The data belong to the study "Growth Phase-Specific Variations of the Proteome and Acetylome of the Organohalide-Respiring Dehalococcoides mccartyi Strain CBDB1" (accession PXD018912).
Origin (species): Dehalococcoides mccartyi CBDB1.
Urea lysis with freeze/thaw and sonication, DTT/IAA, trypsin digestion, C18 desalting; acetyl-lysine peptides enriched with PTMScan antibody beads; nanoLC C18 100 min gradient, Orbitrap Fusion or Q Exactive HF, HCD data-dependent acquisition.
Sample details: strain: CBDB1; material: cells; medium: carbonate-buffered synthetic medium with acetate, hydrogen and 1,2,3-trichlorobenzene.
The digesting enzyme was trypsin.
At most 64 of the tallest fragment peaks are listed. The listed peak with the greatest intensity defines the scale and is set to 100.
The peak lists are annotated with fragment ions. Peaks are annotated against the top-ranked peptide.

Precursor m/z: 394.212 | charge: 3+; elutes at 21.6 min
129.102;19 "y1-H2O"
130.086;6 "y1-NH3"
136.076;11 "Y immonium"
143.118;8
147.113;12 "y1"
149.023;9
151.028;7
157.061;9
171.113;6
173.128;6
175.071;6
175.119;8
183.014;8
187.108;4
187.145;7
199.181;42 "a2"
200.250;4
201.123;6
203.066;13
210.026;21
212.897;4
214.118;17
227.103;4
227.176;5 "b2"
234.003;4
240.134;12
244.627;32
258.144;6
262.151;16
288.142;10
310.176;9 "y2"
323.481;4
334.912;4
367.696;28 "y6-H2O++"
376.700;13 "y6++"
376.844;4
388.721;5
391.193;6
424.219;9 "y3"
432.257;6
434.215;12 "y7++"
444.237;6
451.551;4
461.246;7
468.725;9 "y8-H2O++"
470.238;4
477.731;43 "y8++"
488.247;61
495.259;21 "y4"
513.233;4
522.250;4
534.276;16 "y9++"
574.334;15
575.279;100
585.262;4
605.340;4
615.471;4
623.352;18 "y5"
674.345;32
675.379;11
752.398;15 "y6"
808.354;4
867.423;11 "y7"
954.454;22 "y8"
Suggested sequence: IISDEKANYK
Confidence: 99%
Alternative assignments: none found
PTMs: none
Formula: C52H85N13O18
Theoretical neutral mass: 1179.6136 Da
Explained intensity: 38%
Cleavages seen: 9 of 9
Neutral mass: 1179.614 Da
Cleavage: one end was not made by the enzyme
Order not shown by the fragments: none